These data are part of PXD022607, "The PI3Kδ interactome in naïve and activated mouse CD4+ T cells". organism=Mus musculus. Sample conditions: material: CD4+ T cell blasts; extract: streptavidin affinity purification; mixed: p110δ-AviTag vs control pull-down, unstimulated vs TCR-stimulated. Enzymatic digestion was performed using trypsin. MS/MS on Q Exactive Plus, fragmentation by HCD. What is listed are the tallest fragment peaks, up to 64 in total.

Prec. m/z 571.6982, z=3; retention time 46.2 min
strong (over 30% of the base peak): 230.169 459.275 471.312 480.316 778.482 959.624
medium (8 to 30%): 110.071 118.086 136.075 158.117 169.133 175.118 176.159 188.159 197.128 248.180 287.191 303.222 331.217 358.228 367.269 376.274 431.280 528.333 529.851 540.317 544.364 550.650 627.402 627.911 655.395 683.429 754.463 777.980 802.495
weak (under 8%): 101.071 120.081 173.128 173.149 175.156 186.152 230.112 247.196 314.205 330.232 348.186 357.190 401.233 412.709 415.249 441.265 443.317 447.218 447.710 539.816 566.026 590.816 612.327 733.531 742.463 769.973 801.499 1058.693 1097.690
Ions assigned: 101.071 (Imm-Q); 169.133 (PV-CO internal); 197.128 (PV internal); 230.169 (intact tag); 303.222 (a1); 331.217 (b1); 367.269 (y2(2+)); 376.274 (y1); 431.280 (a2); 441.265 (b2-H2O); 459.275 (b2); 471.312 (y4-H2O(2+)); 480.316 (y4(2+)); 528.333 (a3); 529.851 (y5(2+)); 566.026 (p-NH3(3+)); 627.402 (a4); 627.911 (y7(2+)); 655.395 (b4); 683.429 (y8-NH3(2+)); 733.531 (y2); 754.463 (b5); 959.624 (y4); 1058.693 (y5)
Likeliest peptide: (+229.16)-TQPVVPEK(+229.16)K(+229.16)
Chance of being right: 99%
Other contenders: none found
Chemical formula: C70[13C]12H140N15[15N]3O20; Precursor error: -4.5 ppm; Bond coverage: 6 of 8; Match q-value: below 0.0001; Protein match: WASH complex subunit 2 (Washc2, Q6PGL7); Location: 889-897; Observed mass: 1712.073 Da